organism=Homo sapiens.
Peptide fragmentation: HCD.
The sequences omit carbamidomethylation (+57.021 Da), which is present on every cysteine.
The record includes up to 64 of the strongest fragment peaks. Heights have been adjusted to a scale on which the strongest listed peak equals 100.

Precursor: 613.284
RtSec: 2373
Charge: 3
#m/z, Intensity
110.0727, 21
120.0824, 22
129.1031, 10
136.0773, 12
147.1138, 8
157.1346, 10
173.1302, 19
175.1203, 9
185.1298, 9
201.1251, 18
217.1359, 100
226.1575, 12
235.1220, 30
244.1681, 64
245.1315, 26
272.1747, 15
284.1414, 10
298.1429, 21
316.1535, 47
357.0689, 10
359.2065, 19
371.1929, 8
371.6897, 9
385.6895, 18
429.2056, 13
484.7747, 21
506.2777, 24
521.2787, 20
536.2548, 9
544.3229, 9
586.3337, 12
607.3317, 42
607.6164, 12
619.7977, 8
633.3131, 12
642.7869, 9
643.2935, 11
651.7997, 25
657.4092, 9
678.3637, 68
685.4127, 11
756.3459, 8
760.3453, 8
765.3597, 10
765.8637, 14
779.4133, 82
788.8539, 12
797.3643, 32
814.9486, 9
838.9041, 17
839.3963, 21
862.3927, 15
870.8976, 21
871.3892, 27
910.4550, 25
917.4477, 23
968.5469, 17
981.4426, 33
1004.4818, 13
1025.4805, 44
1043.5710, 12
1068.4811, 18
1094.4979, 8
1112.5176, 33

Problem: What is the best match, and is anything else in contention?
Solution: PFGSFPHSPTM(+15.99)DNYPK
P(correct): 99%

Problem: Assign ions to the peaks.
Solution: H immonium (110.07), F immonium (120.08), y1-H2O+ (129.10), Y immonium (136.08), y1+ (147.11), a2+ (217.14), y2-H2O+ (226.16), y2+ (244.17), b2+ (245.13), b3-H2O+ (284.14), b7++ (385.69), b8++ (429.21), y4+ (521.28), b5+ (536.25), p-NH3+++ (607.62), y11-CH4SO++ (619.80), b6+ (633.31), y11-H2O++ (642.79), y11-NH3++ (643.29), y11++ (651.80), y13-NH3++ (760.35), y14-CH4SO++ (765.36), y14-CH4SO++ iso1 (765.86), y14-NH3++ (788.85), y14++ (797.36), y15-CH4SO++ (838.90), b8-H2O+ (839.40), y15-NH3++ (862.39), y15++ (870.90), y8-CH4SO+ (917.45), y8+ (981.44), y9-CH4SO+ (1004.48), y9+ (1068.48)

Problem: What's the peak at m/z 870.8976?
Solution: The ion observed at m/z 870.8976 is y15++. It represents the last 15 residues (FGSFPHSPTMDNYPK), charge 2+.

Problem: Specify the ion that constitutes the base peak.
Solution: At m/z 217.1359 the ion is a2+, which denotes the first 2 residues (PF), charge 1+, minus CO.

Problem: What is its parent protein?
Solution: Early growth response protein 1 (EGR1, P18146), residues 19 to 34.